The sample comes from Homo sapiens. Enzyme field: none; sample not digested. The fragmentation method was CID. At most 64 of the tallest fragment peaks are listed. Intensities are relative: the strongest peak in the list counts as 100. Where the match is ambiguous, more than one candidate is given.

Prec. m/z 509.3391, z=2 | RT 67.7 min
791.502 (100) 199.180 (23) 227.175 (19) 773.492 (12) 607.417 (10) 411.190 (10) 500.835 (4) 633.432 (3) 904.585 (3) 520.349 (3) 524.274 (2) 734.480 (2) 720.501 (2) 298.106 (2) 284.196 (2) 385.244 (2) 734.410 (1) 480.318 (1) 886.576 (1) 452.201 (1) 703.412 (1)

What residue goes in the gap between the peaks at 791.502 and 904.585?
Between the peaks lies a gap of 113.083, matching leucine or isoleucine (L/I), for which the residue mass is 113.084.

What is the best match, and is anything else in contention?
IIGTIFIIK [99%]

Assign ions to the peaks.
791.502 (y7), 199.180 (a2), 227.175 (b2), 773.492 (y7-H2O), 633.432 (y5), 904.585 (y8), 520.349 (y4), 734.480 (y6), 284.196 (b3), 385.244 (b4), 480.318 (b5-H2O), 886.576 (y8-H2O)

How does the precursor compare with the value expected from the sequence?
Theoretical m/z 509.3390; mass error +0.2 ppm.

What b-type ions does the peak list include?
b2, b3 and b4.

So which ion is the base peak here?
At m/z 791.502: y7, corresponding to the last 7 residues (GTIFIIK), charge 1+.